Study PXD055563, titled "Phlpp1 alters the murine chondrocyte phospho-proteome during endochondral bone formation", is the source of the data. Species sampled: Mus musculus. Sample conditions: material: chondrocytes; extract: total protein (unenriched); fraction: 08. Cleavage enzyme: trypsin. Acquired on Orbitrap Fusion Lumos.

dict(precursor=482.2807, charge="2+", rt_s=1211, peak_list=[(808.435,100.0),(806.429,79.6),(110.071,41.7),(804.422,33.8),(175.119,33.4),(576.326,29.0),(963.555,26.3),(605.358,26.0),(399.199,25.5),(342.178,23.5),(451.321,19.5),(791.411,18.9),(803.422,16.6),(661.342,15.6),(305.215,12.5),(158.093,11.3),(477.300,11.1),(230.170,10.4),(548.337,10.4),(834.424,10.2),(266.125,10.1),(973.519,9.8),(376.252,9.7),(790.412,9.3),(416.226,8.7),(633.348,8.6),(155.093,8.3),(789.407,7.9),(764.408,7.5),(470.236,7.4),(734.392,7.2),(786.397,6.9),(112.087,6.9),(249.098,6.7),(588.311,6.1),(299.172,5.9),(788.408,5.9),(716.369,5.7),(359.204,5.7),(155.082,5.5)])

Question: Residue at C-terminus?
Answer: R, that is, arginine.

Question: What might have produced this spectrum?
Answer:
  (+304.21)-ATAGPSR [confident]

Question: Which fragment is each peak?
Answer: 112.087 -> imm. R-17, 158.093 -> y1-17, 175.119 -> y1, 305.215 -> cleaved tag, 342.178 -> y3-17, 359.204 -> y3, 376.252 -> b1, 399.199 -> y4-17, 416.226 -> y4, 470.236 -> y5-17, 477.300 -> b2, 548.337 -> b3, 588.311 -> y6, 605.358 -> b4, 963.555 -> parent

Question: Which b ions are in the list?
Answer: b1, b2, b3 and b4.